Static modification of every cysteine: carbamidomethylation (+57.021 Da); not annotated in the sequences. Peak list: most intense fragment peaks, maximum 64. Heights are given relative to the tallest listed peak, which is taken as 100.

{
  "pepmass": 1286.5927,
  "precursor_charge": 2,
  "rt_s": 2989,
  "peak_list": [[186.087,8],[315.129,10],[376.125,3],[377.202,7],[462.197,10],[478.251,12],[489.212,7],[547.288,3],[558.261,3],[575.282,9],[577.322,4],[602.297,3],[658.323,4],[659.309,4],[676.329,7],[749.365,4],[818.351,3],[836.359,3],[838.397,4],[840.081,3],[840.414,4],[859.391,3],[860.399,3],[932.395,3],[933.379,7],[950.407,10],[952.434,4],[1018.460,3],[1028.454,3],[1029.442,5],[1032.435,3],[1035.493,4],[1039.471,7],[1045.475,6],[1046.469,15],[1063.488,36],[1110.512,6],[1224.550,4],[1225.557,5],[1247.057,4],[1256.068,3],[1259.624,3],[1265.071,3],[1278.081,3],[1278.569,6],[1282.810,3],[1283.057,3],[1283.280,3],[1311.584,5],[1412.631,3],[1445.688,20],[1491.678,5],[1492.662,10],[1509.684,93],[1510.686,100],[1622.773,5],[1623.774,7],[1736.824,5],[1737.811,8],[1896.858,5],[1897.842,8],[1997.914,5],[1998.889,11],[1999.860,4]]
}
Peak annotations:
1510.686 y14 M+1
1509.684 y14
1063.488 b9
1445.688 y14-CH4SO
1046.469 b9-NH3
478.251 y4
462.197 b4
1492.662 y14-NH3
315.129 b3
950.407 b8
575.282 b5
186.087 b2
1623.774 y15 M+1
933.379 b8-NH3
1039.471 y9
377.202 y3
489.212 int LTCN
676.329 b6
1110.512 y10
1045.475 b9-H2O
1491.678 y14-H2O
1736.824 y16
1622.773 y15
1311.584 y12
1896.858 y17
1225.557 y11 M+1
577.322 y5
1224.550 y11
838.397 y7
659.309 b6-NH3
952.434 y8
1035.493 a9
658.323 b6-H2O
818.351 b7-H2O
836.359 b7
860.399 y16-NH3^2
1278.081 prec-NH3^2
1412.631 y13
932.395 b8-H2O
558.261 b5-NH3
376.125 int TCN
547.288 a5
Interpretation: NAEFLTCNIPTSNASNNM(+15.99)VTTEK, very strong, 99%
PTMs: oxidation on M18
Intensity explained: 83%
Protein: Double-stranded RNA-specific adenosine deaminase (ADAR, P55265)
Protein positions: 386-408
Observed mass: 2571.171 Da
Order taken from the database: N1-A2, N17-M18, T21-K23

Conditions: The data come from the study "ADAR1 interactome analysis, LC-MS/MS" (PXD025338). Species of origin: Homo sapiens. Recorded for this sample: strain: HEK-293T; material: cells. Digestion enzyme: trypsin. Data were collected with HCD fragmentation on Q Exactive.